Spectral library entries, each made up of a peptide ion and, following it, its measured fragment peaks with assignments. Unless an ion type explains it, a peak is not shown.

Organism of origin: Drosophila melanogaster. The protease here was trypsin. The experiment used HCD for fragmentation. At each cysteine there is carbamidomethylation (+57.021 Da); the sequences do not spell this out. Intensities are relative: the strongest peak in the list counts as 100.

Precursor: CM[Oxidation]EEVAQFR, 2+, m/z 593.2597
[120.08, 23%] = immonium F
[133.04, 29%] = a1
[175.12, 45%] = y1
[244.08, 22%] = b2-CH4SO
[308.07, 20%] = b2
[521.28, 51%] = y4
[620.35, 60%] = y5
[749.40, 45%] = y6
[878.44, 100%] = y7
[961.48, 16%] = y8-CH4SO
Match confidence: 99%

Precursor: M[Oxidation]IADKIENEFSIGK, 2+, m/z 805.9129
[120.08, 41%] = immonium F
[129.10, 100%] = y1-H2O
[147.11, 29%] = y1
[186.12, 25%] = y2-H2O
[197.13, 19%] = b2-CH4SO
[204.14, 52%] = y2
[233.13, 53%] = a2
[261.13, 13%] = b2
[317.22, 15%] = y3
[332.17, 20%] = b3
[447.19, 16%] = b4
[624.37, 15%] = b6-CH4SO
[773.91, 25%] = p-CH4SO++
[817.42, 21%] = b7
[923.45, 30%] = y8
[1036.53, 26%] = y9
[1350.70, 19%] = y12
Match confidence: 99%

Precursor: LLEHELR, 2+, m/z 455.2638
[102.06, 5%] = immonium E
[110.07, 17%] = immonium H
[112.09, 4%] = immonium R-NH3
[175.12, 27%] = y1
[199.18, 73%] = a2
[215.14, 9%] = int. LE-CO
[227.18, 27%] = b2
[243.13, 7%] = int. LE
[249.10, 8%] = int. EH-H2O
[267.11, 9%] = int. EH
[277.66, 23%] = y4++
[288.20, 32%] = y2
[333.17, 16%] = y5-H2O++
[342.18, 7%] = y5++
[398.72, 19%] = y6++
[417.25, 23%] = y3
[554.31, 64%] = y4
[665.34, 13%] = y5-H2O
[683.35, 100%] = y5
[796.44, 28%] = y6
Match confidence: 99%

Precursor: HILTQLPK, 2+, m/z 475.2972
[101.07, 9%] = immonium Q
[110.07, 91%] = immonium H
[129.10, 33%] = y1-H2O
[130.09, 9%] = y1-NH3
[147.11, 25%] = y1
[223.16, 97%] = a2
[226.16, 21%] = y2-H2O
[230.11, 6%] = int. TQ
[244.17, 100%] = y2
[251.15, 57%] = b2
[325.19, 13%] = int. LTQ-H2O
[343.20, 21%] = int. LTQ
[346.23, 16%] = b3-H2O
[357.25, 11%] = y3
[364.24, 12%] = b3
[447.27, 9%] = b4-H2O
[456.28, 15%] = int. ILTQ
[465.28, 5%] = b4
[575.33, 12%] = b5-H2O
[586.36, 9%] = y5
[593.34, 32%] = b5
[678.43, 8%] = a6
[699.44, 54%] = y6
[706.43, 20%] = b6
[812.53, 22%] = y7
Match confidence: 99%